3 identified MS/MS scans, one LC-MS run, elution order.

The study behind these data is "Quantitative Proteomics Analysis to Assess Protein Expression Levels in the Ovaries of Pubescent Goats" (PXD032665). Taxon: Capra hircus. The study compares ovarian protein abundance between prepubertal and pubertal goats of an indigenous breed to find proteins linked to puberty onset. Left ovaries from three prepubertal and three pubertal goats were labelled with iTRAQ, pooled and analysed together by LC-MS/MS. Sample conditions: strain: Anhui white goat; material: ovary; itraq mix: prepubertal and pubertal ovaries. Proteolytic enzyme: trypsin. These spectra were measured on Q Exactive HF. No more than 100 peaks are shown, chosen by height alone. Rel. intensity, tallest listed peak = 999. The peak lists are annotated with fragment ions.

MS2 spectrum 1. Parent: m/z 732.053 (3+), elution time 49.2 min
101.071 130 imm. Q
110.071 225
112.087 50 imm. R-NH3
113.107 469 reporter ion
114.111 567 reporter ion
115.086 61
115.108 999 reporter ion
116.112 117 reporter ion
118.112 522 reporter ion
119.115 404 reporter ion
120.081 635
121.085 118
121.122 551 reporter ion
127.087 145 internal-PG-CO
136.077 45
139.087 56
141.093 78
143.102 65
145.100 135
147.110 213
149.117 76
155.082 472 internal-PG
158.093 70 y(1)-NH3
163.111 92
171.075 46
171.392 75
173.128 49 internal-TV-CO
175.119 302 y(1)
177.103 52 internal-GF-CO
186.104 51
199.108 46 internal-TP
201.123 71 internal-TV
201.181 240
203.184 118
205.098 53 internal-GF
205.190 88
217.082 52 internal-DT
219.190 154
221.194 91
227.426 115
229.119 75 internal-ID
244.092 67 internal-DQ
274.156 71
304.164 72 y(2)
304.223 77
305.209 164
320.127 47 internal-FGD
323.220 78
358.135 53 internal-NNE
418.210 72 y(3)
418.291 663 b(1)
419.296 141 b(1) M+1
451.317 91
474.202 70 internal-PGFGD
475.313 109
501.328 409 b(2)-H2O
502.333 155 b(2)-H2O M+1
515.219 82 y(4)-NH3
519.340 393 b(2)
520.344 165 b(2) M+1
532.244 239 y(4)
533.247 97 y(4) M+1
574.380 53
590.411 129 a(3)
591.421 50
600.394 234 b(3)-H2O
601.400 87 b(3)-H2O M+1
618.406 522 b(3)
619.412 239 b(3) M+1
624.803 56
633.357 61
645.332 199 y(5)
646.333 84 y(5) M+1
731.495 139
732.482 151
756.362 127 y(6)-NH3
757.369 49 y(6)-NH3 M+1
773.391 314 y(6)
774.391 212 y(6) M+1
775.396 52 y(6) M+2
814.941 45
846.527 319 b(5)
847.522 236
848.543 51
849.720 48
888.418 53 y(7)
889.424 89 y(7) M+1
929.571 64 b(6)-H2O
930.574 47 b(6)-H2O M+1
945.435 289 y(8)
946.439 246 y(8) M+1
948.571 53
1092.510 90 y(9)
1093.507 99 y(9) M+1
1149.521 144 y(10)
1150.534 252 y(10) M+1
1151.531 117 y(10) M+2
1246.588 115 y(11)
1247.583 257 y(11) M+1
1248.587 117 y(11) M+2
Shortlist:
#1 [+304.2054]-LTVIDTPGFGDQINNER via the M+1 peak [99%]

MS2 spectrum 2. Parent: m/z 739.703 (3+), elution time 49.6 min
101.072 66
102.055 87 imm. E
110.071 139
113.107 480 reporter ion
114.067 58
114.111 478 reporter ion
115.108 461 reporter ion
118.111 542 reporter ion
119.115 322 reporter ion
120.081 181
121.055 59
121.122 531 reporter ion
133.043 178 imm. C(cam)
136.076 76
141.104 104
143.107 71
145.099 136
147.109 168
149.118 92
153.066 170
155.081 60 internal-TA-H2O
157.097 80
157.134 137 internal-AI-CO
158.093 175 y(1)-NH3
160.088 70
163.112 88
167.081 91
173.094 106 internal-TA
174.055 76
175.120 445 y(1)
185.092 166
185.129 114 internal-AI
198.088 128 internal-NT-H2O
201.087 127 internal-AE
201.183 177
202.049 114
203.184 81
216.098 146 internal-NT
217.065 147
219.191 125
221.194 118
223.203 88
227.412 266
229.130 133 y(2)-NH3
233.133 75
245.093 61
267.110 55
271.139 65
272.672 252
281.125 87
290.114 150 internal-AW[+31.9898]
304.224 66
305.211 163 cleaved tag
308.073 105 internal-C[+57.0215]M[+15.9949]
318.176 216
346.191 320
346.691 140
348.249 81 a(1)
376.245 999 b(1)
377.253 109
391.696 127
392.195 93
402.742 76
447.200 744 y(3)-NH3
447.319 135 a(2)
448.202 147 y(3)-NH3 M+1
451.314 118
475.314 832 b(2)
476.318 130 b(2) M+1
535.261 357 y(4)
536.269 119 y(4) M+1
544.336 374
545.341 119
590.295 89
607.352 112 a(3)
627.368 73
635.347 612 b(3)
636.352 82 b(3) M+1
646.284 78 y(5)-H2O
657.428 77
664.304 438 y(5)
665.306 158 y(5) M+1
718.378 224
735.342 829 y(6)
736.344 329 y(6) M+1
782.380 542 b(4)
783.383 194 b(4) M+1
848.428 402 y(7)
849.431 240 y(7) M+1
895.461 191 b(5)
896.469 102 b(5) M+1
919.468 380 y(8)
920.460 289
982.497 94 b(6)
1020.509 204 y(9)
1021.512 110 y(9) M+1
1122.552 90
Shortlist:
#1 [+304.2054]-AVC[+57.0215]M[+15.9949]LSNTTAIAEAW[+31.9898]AR [90%]

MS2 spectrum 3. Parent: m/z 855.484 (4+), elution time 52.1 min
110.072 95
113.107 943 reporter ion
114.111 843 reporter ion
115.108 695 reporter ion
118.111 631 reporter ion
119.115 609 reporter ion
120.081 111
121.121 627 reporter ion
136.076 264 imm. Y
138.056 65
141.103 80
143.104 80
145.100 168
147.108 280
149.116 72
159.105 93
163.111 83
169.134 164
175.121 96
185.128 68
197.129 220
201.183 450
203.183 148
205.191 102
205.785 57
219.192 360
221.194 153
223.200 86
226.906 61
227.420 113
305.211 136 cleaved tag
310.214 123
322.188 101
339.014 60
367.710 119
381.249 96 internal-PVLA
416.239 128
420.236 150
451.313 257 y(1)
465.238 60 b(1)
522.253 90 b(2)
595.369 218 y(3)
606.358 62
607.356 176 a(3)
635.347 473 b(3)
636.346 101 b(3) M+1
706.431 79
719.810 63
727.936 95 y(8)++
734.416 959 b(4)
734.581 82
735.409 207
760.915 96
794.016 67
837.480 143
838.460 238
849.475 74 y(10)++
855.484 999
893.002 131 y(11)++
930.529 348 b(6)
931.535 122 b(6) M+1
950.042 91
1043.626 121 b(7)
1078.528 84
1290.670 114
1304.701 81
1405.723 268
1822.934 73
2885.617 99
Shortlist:
#1 [+304.2054]-C[+57.0215]GLVPVLAENYLSQDGK[+304.2054]EQLGSK[+304.2054] via the M+1 peak [85%]